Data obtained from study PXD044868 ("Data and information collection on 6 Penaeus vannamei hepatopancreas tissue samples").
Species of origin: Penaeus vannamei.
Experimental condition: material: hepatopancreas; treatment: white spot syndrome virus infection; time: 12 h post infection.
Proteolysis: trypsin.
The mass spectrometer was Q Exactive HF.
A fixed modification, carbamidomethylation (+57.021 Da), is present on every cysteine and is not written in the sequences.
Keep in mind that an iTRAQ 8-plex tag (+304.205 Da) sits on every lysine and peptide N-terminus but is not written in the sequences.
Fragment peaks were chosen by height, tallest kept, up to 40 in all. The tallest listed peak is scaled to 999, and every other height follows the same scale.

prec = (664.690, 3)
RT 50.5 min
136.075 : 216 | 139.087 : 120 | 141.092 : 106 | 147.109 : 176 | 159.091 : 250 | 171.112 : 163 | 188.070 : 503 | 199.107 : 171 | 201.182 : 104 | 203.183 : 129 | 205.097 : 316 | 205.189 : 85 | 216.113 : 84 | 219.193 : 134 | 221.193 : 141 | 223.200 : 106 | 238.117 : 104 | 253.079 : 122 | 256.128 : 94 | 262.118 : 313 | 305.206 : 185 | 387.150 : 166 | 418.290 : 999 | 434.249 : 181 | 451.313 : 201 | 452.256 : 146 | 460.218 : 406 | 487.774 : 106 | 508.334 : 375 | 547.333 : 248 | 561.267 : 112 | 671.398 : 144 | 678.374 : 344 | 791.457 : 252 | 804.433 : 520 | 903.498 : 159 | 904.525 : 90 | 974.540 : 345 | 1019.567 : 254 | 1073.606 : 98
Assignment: LPSSDVAVGTTVTPTGW
Certainty: 0.99
Elemental formula: C82[13C]7H142N21[15N]O29 | Share of listed intensity explained: 50% | Cleavages seen: 9 of 16 | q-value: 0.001 | Specificity: one end was not made by the enzyme
Assignments: 205.10 [y1 +W], 262.12 [y2 +G], 460.22 [y4 +PT], 561.27 [y5 +T], 418.29 [b1 +L], 804.43 [b5], 903.50 [b6 +V], 974.54 [b7 +A], 1073.61 [b8 +V], 671.40 [b4-18], 171.11 [internal VA], 199.11 [internal TP], 238.12 [internal PTG-18], 256.13 [internal PTG], 387.15 [internal PSSD], 159.09 [immonium W]